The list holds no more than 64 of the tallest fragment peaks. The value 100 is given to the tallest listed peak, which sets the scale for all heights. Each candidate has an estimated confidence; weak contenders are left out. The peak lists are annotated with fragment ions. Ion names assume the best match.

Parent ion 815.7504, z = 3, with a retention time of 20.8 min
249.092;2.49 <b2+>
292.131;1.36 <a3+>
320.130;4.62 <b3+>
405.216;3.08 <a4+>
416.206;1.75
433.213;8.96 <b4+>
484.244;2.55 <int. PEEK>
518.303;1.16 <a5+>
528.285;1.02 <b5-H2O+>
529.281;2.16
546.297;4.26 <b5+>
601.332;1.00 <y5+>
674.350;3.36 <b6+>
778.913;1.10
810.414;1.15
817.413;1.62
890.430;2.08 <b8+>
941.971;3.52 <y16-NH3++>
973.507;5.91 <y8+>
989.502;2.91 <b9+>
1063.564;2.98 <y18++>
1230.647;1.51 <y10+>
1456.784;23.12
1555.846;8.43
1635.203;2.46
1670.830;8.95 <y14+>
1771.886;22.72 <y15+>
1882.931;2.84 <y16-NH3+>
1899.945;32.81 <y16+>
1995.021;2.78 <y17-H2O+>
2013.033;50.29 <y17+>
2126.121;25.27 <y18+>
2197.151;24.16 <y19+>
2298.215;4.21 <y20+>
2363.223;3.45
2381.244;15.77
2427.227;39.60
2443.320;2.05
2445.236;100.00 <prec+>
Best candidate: M(+15.99)TAILQTDVPEEKPFQTDLPR - 99%
Modifications: oxidation on M1
Molecular formula: C107H173N27O36S
Monoisotopic mass: 2444.2257 Da
Precursor error: +1.5 ppm
Intensity explained: 76%
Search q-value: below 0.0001
Protein: 480-kDa ankyrinG (Ank3, W6PPR4)
Position in protein: 1914-1934
Species: Mus musculus
Order not shown by the fragments: P10-E11, E12-K13, P14-Q16, T17-R21

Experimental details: Taxonomy: Mus musculus. The sample: extract: BONCAT-labelled protein enrichment (DBCO beads). Proteins were subjected to digestion with trypsin. Acquisition instrument: timsTOF Pro.